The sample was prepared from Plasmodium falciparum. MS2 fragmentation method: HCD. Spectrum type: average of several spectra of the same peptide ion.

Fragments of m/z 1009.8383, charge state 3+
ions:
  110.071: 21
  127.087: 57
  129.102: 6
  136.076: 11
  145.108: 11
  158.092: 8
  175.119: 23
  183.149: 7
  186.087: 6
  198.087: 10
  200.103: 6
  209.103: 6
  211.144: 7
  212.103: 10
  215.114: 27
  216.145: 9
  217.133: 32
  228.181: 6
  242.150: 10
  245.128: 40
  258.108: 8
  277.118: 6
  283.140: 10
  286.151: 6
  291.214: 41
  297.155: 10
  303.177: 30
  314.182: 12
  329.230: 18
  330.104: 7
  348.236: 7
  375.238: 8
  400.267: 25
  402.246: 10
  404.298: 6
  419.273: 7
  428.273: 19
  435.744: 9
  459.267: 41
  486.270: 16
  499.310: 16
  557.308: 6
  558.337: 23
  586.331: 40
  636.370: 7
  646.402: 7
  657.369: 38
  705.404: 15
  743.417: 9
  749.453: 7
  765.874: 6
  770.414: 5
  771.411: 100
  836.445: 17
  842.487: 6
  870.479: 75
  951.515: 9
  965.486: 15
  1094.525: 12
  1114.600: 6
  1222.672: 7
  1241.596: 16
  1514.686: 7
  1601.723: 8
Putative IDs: {"(+144.10)-AIAGEANVPFLQASGSEFEEMFVGVGAR": 0.99}
Elemental formula: C132[13C]3H207N34[15N]O42S
Theoretical neutral mass: 3026.4930 Da
Explained intensity: 66%
Fragment annotation: tag ion (145.108) | y1-NH3 (158.092) | y1 (175.119) | int. AN (186.087) | int. QA (200.103) | b1 (216.145) | int. PF-CO (217.133) | int. LQ (242.150) | int. PF (245.128) | int. AGE (258.108) | int. EF (277.118) | y3-NH3 (286.151) | y3 (303.177) | b2 (329.230) | b3 (400.267) | y4 (402.246) | y5 (459.267) | int. PFLQ (486.270) | int. PFLQA (557.308) | y6 (558.337) | b5 (586.331) | b6 (657.369) | y7 (705.404) | a7 (743.417) | b7 (771.411) | y8 (836.445) | a8 (842.487) | b8 (870.479) | y9 (965.486) | y10 (1094.525) | b10 (1114.600) | y11 (1241.596) | y14 (1514.686) | y15 (1601.723)